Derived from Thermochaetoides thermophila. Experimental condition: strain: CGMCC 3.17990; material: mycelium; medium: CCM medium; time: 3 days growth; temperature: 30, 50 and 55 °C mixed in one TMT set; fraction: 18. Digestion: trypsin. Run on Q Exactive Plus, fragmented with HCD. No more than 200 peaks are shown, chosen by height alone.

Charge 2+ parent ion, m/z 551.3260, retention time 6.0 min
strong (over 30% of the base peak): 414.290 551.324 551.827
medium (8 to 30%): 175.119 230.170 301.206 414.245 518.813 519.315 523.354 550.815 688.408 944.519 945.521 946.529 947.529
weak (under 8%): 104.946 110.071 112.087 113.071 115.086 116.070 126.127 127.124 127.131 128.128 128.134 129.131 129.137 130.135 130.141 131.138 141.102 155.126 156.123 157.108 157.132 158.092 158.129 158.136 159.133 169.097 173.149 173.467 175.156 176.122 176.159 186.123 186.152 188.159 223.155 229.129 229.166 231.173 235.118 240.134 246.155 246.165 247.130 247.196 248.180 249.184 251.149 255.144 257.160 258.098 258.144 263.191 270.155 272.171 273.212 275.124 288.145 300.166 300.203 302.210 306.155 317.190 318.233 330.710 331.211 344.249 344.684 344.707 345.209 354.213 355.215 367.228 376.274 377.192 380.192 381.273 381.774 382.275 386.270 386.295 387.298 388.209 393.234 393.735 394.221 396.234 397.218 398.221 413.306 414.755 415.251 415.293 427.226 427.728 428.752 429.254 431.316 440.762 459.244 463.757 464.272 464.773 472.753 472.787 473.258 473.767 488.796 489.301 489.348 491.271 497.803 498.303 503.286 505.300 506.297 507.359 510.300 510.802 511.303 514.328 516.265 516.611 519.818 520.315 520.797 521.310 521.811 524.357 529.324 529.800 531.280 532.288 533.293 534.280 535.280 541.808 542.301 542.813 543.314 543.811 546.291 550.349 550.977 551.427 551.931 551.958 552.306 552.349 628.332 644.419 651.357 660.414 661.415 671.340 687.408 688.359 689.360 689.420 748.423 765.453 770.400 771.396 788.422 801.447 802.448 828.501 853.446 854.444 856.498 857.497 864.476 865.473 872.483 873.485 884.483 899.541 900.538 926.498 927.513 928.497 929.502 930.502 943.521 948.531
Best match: (+229.16)-ALHHPAAR [secure, 98%]
Modified residues: a TMT 6/10/11-plex tag on the N-terminus
Theoretical neutral mass: 1100.6406 Da
Intensity explained: 66%
Bond coverage: 6 of 7
Source protein: Heterokaryon incompatibility protein HET-C-like protein (CTHT_0006940, G0RYJ7)
Organism: Chaetomium thermophilum
Assignments: 110.071 = immonium H, 112.087 = immonium R-NH3, 126.127 = tag reporter, 127.124 = tag reporter, 127.131 = tag reporter, 128.128 = tag reporter, 128.134 = tag reporter, 129.131 = tag reporter, 129.137 = tag reporter, 130.135 = tag reporter, 130.141 = tag reporter, 131.138 = tag reporter, 141.102 = int. PA-CO, 157.108 = y1-H2O+, 158.092 = y1-NH3+, 169.097 = int. PA, 175.119 = y1+, 176.122 = y1+ isotope, 223.155 = int. LH-CO, 229.129 = y2-NH3+, 230.170 = cleaved tag, 231.173 = cleaved tag isotope, 235.118 = int. HP, 240.134 = int. PAA, 246.155 = y2+, 247.130 = int. HH-CO, 251.149 = int. LH, 273.212 = a1+, 275.124 = int. HH, 300.166 = y3-NH3+, 301.206 = b1+, 302.210 = b1+ isotope, 306.155 = int. HPA, 317.190 = y3+, 344.684 = y6++, 344.707 = b4++, 345.209 = b4++ isotope, 377.192 = int. HPAA, 386.295 = a2+, 387.298 = a2+ isotope, 388.209 = int. LHH, 393.234 = b5++, 393.735 = b5++ isotope, 396.234 = y4-H2O+, 397.218 = y4-NH3+, 398.221 = y4-NH3+ isotope, 414.245 = y4+, 414.290 = b2+, 415.251 = y4+ isotope, 415.293 = b2+ isotope, 428.752 = b6++, 429.254 = b6++ isotope, 464.272 = b7++, 464.773 = b7++ isotope, 523.354 = a3+, 524.357 = a3+ isotope, 534.280 = y5-NH3+, 535.280 = y5-NH3+ isotope, 542.813 = precursor-NH3++, 543.314 = precursor-NH3++ isotope, 543.811 = precursor-NH3++ 2nd isotope, 551.324 = precursor++, 551.827 = precursor++ isotope, 660.414 = a4+, 661.415 = a4+ isotope, 671.340 = y6-NH3+, 688.359 = y6+, 688.408 = b4+, 689.360 = y6+ isotope, 801.447 = y7+, 802.448 = y7+ isotope, 828.501 = a6+, 856.498 = b6+, 857.497 = b6+ isotope